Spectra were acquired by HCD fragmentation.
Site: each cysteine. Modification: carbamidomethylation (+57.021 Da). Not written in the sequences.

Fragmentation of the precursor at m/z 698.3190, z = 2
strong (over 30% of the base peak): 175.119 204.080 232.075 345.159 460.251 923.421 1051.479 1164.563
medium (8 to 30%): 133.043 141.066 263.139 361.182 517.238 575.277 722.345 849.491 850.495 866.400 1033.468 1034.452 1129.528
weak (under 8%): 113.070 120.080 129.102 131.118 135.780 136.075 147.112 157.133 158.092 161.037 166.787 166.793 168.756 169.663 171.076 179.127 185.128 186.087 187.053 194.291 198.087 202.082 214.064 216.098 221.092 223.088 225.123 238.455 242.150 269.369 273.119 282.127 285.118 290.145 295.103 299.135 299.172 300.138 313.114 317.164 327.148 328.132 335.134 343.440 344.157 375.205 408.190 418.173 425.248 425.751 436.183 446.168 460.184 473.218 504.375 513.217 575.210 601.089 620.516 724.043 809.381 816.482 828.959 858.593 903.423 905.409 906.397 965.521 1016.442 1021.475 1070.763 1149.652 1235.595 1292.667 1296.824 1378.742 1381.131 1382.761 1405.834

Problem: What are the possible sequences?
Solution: CALQGGSFDVADR
How sure: high
Other possibilities: none

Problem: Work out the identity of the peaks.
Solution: 175.119 y1, 290.145 y2, 361.182 y3, 460.251 y4, 575.277 y5, 722.345 y6, 809.381 y7, 866.400 y8, 923.421 y9, 1051.479 y10, 1164.563 y11, 1235.595 y12, 232.075 b2, 345.159 b3, 473.218 b4, 158.092 y1-NH3, 273.119 y2-NH3, 344.157 y3-NH3, 905.409 y9-H2O, 906.397 y9-NH3, 1033.468 y10-H2O, 1034.452 y10-NH3, 517.238 y10-H2O(2+), 214.064 b2-H2O, 327.148 b3-H2O, 513.217 b5-NH3, 133.043 a1, 204.080 a2, 317.164 a3, 157.133 internal AL-CO, 185.128 internal AL, 186.087 internal QG, 202.082 internal GGS, 242.150 internal LQ, 299.172 internal LQG, 120.080 immonium F

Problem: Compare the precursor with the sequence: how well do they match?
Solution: With a calculated m/z of 698.3197, the error comes to -1.0 ppm.

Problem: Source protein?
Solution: WD repeat- and FYVE domain-containing protein 4 (WDFY4, Q6ZS81), residues 2656 to 2668.

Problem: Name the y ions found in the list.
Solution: y1, y2, y3, y4, y5, y6, y7, y8, y9, y10, y11 and y12.

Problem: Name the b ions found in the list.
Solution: b2, b3 and b4.